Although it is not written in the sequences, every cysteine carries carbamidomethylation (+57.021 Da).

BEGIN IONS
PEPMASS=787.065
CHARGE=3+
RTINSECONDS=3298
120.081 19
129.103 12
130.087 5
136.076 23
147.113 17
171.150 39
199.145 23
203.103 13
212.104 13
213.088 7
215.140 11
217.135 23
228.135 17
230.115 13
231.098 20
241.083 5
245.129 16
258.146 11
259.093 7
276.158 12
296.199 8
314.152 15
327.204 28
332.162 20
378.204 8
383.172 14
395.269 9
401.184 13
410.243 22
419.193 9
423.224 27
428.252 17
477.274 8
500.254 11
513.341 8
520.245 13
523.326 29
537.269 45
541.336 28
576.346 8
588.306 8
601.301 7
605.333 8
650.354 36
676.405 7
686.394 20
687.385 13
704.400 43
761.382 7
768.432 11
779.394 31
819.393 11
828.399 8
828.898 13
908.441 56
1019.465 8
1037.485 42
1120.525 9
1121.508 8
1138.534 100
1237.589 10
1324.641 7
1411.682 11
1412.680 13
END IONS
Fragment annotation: 147.113 y1, 276.158 y2, 423.224 y3, 537.269 y4, 650.354 y5, 779.394 y6, 908.441 y7, 1037.485 y8, 1138.534 y9, 1237.589 y10, 1324.641 y11, 828.399 y14^2, 199.145 b2, 327.204 b3, 428.252 b4, 541.336 b5, 704.400 b6, 129.103 y1-H2O, 130.087 y1-NH3, 258.146 y2-H2O, 520.245 y4-NH3, 761.382 y6-H2O, 1019.465 y8-H2O, 1120.525 y9-H2O, 1121.508 y9-NH3, 819.393 y14-H2O^2, 410.243 b4-H2O, 523.326 b5-H2O, 686.394 b6-H2O, 171.150 a2, 513.341 a5, 676.405 a6, 203.103 int TE-CO, 212.104 int QT-H2O, 213.088 int TE-H2O, 215.140 int TL, 217.135 int PF-CO, 228.135 int VQ, 230.115 int QT, 231.098 int TE, 241.083 int EE-H2O, 245.129 int PF, 259.093 int EE, 314.152 int PFS-H2O, 332.162 int PFS, 378.204 int TLY, 419.193 int PFSS, 120.081 immonium F, 136.076 immonium Y, 828.898 y14^2 iso1
Match: VVQTLYPFSSVTEEELNFEK [99%]
Elemental formula: C108H163N23O36; Calculated mass: 2358.1631 Da; Explained intensity: 88%; Cleavages seen: 16 of 19; Protein: Cytoplasmic protein NCK2 (NCK2, O43639); Neutral mass: 2358.173 Da; Order taken from the database: P7-S9

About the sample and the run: Origin (species): Homo sapiens. Method used for fragmentation: HCD.